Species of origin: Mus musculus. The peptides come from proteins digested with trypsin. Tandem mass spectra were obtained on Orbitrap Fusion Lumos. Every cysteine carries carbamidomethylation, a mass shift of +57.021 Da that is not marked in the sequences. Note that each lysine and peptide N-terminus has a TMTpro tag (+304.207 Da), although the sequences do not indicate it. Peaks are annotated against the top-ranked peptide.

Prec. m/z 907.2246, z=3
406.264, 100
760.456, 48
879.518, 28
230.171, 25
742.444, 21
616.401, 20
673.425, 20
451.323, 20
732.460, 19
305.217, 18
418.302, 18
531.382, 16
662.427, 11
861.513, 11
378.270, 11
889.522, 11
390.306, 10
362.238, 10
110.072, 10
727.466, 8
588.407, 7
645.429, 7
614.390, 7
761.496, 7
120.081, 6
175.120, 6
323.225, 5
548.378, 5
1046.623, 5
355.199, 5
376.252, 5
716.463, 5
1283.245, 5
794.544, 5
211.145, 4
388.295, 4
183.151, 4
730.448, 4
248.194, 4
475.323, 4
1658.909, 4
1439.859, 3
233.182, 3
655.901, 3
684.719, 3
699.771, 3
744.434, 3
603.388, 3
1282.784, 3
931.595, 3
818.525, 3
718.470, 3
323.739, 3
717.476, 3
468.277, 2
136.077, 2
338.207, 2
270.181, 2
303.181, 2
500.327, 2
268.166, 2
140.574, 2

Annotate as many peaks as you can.
136.077 = imm Y, 305.217 = cleaved tag, 390.306 = a1, 418.302 = b1, 451.323 = y1, 531.382 = b2, 614.390 = y2, 662.427 = b3, 727.466 = y3, 761.496 = b4, 818.525 = b5, 931.595 = b6, 1046.623 = b7

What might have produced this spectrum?
ILMVGLDAAGKTTILYK (prob. 0.90)